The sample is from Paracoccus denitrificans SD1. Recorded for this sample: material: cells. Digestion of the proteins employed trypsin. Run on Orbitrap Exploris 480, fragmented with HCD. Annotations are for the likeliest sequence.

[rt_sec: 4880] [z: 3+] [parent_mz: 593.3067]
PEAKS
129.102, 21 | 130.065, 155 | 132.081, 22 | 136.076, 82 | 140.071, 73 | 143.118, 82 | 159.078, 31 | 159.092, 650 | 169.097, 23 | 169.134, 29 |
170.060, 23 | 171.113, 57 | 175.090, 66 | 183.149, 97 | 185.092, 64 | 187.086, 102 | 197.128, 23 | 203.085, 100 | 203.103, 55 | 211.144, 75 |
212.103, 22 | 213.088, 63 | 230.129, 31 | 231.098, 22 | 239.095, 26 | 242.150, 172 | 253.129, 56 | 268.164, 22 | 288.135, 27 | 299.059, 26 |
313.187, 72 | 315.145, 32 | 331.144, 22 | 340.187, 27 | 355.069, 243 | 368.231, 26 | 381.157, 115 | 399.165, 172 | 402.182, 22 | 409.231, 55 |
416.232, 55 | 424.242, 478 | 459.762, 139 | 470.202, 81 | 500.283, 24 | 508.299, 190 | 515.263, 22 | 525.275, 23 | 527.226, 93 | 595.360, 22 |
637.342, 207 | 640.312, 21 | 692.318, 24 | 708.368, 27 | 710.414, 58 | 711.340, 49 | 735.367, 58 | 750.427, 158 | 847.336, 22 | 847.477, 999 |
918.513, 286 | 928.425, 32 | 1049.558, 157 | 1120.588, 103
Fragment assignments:
ion	m/z
y(7)	847.48
imm W	159.09
y(7)²⁺	424.24
y(8)	918.51
y(5)	637.34
y(4)	508.30
internal AGI	242.15
b(3)-H2O	399.17
y(6)	750.43
y(9)	1049.56
y(8)²⁺	459.76
y(10)	1120.59
internal AM	203.09
internal PL-CO	183.15
b(5)-H2O	527.23
internal GI-CO	143.12
b(4)-H2O	470.20
internal PL	211.14
internal AGIA	313.19
internal AM-CO	175.09
b(2)-H2O	213.09
internal GI	171.11
y(2)	253.13
y(3)	409.23
a(2)	203.10
b(7)-H2O	711.34
internal WAG	315.15
internal TW	288.14
internal PLE	340.19
internal AP	169.10
b(2)	231.10
internal PLEVR	595.36
b(6)-H2O	640.31
ID: ETWAGIAMAPLEVRPH, 0.99
PTMs: none; Chemical formula: C80H124N22O22S; Calculated monoisotopic mass: 1776.8981 Da; Explained intensity: 76%; Bond coverage: 10 of 15; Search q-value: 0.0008; Cleavage: one end was not made by the enzyme